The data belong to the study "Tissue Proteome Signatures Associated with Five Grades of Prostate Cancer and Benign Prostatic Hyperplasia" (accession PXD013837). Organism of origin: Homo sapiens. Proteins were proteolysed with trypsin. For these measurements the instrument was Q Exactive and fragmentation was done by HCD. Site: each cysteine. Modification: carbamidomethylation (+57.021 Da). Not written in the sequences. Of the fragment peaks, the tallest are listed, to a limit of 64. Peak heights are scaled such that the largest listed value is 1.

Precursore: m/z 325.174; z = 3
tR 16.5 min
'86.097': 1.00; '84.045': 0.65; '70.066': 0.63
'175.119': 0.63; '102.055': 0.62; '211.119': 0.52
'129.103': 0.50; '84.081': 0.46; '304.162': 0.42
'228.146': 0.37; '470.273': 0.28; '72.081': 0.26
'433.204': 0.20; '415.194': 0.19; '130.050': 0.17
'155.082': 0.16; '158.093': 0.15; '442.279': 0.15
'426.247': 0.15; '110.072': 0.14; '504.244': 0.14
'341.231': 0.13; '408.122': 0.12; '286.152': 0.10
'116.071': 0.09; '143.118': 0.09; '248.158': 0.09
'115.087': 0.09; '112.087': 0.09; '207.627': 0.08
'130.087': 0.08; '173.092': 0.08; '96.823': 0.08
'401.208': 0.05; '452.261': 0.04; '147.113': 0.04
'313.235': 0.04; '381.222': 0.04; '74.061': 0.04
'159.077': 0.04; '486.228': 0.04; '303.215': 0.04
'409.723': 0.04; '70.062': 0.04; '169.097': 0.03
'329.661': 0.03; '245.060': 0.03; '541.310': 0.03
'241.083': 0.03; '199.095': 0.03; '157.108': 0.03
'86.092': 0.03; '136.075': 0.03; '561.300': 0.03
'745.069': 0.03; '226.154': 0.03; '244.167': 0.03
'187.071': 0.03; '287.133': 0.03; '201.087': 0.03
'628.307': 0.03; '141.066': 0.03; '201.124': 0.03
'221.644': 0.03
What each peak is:
84.045: imm E-H2O
86.097: imm L/I
102.055: imm E
112.087: imm R-NH3
157.108: y1-H2O
158.093: y1-NH3
173.092: EA-CO internal
175.119: y1
201.087: EA internal
211.119: b2-NH3
228.146: b2
286.152: y2-H2O
287.133: y2-NH3
304.162: y2
313.235: a3
341.231: b3
415.194: y3-H2O
433.204: y3
442.279: a4
452.261: b4-H2O
470.273: b4
486.228: y4-H2O
504.244: y4
541.310: b5
Proposed peptide: ARLEAEER - 99%
Modifications: none | Theoretical neutral mass: 972.4989 Da | Matched intensity: 60% | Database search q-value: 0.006 | Precursor neutral mass: 972.500 Da